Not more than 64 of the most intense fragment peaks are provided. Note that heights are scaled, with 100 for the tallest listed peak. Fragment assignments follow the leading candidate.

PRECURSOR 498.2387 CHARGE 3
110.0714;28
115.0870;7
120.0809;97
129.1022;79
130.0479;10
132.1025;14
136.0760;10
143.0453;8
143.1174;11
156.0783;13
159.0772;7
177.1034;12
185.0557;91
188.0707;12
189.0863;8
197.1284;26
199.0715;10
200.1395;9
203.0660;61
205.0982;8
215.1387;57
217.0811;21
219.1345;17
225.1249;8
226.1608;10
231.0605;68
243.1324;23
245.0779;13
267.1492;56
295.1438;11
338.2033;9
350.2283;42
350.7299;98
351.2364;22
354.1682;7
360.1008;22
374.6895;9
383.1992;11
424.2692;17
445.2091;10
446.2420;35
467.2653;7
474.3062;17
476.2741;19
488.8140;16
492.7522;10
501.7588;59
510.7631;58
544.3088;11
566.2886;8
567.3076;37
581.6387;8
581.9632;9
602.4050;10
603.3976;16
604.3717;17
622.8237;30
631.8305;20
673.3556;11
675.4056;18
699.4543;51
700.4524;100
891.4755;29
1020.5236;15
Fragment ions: 132.10 y1, 219.13 y2, 476.27 y4, 604.37 y5, 675.41 y6, 338.20 y6++, 891.48 y8, 446.24 y8++, 1020.52 y9, 510.76 y9++, 567.31 y10++, 631.83 y11++, 231.06 b2, 360.10 b3, 501.76 y9-H2O++, 622.82 y11-H2O++, 203.07 a2
Candidate peptides:
1. DDEIESEAKKESL, probability 99%
Modifications: none
Calculated mass: 1491.6940 Da
Precursor mass error: +0.1 ppm
Bonds covered: 9 of 12
From protein: Nexilin (NEXN, Q0ZGT2)
Position in protein: 230-242

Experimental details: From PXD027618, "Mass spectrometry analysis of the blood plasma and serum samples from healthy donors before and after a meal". Sample origin: Homo sapiens. Sample conditions: material: blood serum; clinical group: healthy; extract: endogenous peptides (below 10 kDa ultrafiltrate, C18 desalted). The workflow contained no protease digestion step. What were the spectra measured on? Q Exactive HF.